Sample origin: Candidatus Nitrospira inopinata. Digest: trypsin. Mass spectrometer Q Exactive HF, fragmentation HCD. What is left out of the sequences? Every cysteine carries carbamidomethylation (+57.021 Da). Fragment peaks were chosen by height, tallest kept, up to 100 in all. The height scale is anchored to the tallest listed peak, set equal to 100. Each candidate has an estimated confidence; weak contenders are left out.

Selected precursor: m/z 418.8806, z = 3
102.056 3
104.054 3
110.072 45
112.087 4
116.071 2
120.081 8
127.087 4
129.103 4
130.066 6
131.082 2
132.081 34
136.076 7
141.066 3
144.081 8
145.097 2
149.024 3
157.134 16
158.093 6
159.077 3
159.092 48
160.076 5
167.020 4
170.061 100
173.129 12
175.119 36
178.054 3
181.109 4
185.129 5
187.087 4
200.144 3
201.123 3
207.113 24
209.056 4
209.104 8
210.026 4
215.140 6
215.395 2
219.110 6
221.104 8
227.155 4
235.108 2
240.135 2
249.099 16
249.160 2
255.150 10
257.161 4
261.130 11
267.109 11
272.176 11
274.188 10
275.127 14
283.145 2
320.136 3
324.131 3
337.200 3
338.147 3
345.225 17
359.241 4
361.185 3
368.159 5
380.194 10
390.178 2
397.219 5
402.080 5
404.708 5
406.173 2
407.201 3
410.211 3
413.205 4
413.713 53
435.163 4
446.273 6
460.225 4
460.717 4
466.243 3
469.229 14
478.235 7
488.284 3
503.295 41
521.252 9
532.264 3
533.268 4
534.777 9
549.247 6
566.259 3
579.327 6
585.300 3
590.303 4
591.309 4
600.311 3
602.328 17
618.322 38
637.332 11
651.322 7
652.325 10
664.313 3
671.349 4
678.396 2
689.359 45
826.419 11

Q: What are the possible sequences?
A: WIEHADGTAVR
Confidence: very high, 99%

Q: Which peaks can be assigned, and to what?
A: y8^2+ 413.713; Imm-W 159.092; Imm-H 110.072; y7 689.359; y5 503.295; y6 618.322; y1 175.119; y3 345.225; int. EH-H2O 249.099; y9-H2O^2+ 469.229; int. EH 267.109; y8 826.419; a2 272.176; int. IEH 380.194; y2 274.188; y10^2+ 534.777; int. HA 209.104; y9^2+ 478.235; y4 446.273; y1-NH3 158.093; y8-H2O^2+ 404.708; Imm-R-NH3 112.087; prec-NH3^3+ 413.205; int. HA-CO 181.109; y7-H2O 671.349; y2-NH3 257.161; Imm-E 102.056; int. HAD 324.131; int. EHA-H2O 320.136; int. EHA 338.147; int. GT-H2O 141.066; int. GT 159.077; y6-H2O 600.311; int. GT-CO 131.082

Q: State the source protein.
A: DUF2490 domain-containing protein (NITINOP_0843, A0A0S4KRM0), residues 150 to 160.

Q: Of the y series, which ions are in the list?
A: y1, y2, y3, y4, y5, y6, y7, y8, y9 and y10.

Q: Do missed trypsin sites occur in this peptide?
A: None were missed.

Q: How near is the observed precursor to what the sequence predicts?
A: The error is +3.7 ppm, given a calculated m/z of 418.8790.